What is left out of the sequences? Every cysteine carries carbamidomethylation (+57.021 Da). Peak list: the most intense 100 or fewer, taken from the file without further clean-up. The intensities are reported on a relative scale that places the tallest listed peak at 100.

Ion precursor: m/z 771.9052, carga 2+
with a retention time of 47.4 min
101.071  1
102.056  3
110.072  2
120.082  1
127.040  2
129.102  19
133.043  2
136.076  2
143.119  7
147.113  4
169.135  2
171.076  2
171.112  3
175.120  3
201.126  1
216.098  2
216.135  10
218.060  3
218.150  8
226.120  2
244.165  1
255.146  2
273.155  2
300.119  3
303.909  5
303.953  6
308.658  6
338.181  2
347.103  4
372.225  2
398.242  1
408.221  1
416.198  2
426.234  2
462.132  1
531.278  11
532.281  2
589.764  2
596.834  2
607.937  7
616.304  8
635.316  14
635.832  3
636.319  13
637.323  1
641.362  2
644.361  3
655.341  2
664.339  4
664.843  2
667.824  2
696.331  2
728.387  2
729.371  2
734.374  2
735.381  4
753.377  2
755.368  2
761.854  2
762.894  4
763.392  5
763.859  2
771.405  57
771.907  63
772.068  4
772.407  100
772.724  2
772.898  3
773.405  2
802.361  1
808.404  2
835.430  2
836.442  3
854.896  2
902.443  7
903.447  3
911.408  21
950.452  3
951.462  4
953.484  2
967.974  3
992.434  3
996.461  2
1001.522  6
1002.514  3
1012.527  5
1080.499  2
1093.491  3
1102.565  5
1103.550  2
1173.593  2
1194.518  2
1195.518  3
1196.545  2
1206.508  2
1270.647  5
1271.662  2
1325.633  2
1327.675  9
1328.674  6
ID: SKGPATVEELPSEAK, probability 99%
Molecular formula: C66H111N17O25
Calculated monoisotopic mass: 1541.7937 Da
Bonds covered: 11 of 14
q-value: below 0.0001
Protein match: PDZ domain-containing protein GIPC2 (Gipc2, Q9Z2H7)
Taxon: Mus musculus
Fragment ions:
  102.056 immonium E
  129.102 y1-H2O
  147.113 y1
  201.126 y2-NH3
  216.135 b2
  218.150 y2
  226.120 int. GPA
  255.146 b3-H2O
  273.155 b3
  531.278 y5
  532.281 y5 isotope
  635.832 y12++
  641.362 b7
  644.361 y6
  655.341 y13-H2O++
  664.339 y13++
  664.843 y13++ isotope
  728.387 y14++
  753.377 b8-NH3
  762.894 precursor-H2O++
  763.392 precursor-NH3++
  771.907 precursor++
  772.407 precursor++ isotope
  902.443 y8
  903.447 y8 isotope
  1001.522 y9
  1012.527 b10
  1102.565 y10
  1173.593 y11
  1270.647 y12
  1325.633 b13
  1327.675 y13
  1328.674 y13 isotope
Probably co-isolated: CGEDEDTVPAEYR (2+, m/z 770.82): y1 175.120, b2 218.060, y2 338.181, b3 347.103, b4 462.132, y5 635.316, y7 835.430, y8 950.452, y10 1194.518

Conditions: This one is from Mus musculus. Sample details: genotype: wild type; health: healthy. The proteins were cleaved with trypsin. Instrument: Q Exactive HF-X, HCD.